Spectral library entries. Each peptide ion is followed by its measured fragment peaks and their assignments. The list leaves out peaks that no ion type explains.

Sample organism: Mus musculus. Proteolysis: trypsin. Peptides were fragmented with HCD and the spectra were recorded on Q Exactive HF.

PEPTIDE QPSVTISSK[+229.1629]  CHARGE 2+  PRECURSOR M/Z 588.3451
157.0974 = 0.04 = internal PS-CO; 159.1129 = 0.66 = internal SV-CO; 167.0816 = 0.04 = internal PS-H2O; 185.0921 = 0.06 = internal PS; 187.1079 = 0.10 = internal SV
198.1239 = 0.04 = a2+; 201.1236 = 0.09 = internal VT; 208.1082 = 0.73 = b2-H2O+; 209.0922 = 0.27 = b2-NH3+; 226.1187 = 0.07 = b2+
230.1704 = 0.69 = whole tag; 270.1450 = 0.29 = internal SVT-H2O; 288.1553 = 0.14 = internal SVT; 295.1401 = 0.17 = b3-H2O+; 296.1243 = 0.15 = b3-NH3+
376.2755 = 0.36 = y1+; 394.2081 = 0.06 = b4-H2O+; 395.1923 = 0.06 = b4-NH3+; 463.3077 = 0.34 = y2+; 496.2406 = 0.06 = b5-NH3+
532.3302 = 0.04 = y3-H2O+; 550.3401 = 1.00 = y3+; 579.3406 = 0.04 = precursor-H2O++; 663.4242 = 0.32 = y4+; 764.4720 = 0.31 = y5+
863.5407 = 0.05 = y6+; 950.5723 = 0.13 = y7+
Probability: 0.99

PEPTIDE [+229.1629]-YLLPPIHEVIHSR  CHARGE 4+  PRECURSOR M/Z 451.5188
175.1189 = 0.33 = y1+; 230.1703 = 0.80 = whole tag; 348.1661 = 0.07 = internal HEV-H2O; 365.2383 = 0.24 = a1+; 366.1763 = 0.09 = internal HEV
393.2329 = 0.99 = b1+; 399.2102 = 0.22 = y3+; 439.2349 = 0.11 = y7++; 478.3222 = 0.30 = a2+; 506.3176 = 1.00 = b2+
512.2933 = 0.21 = y4+; 544.3093 = 0.09 = y9++; 611.3616 = 0.30 = y5+; 619.4017 = 0.37 = b3+; 740.4047 = 0.38 = y6+
877.4637 = 0.18 = y7+
Probability: 0.99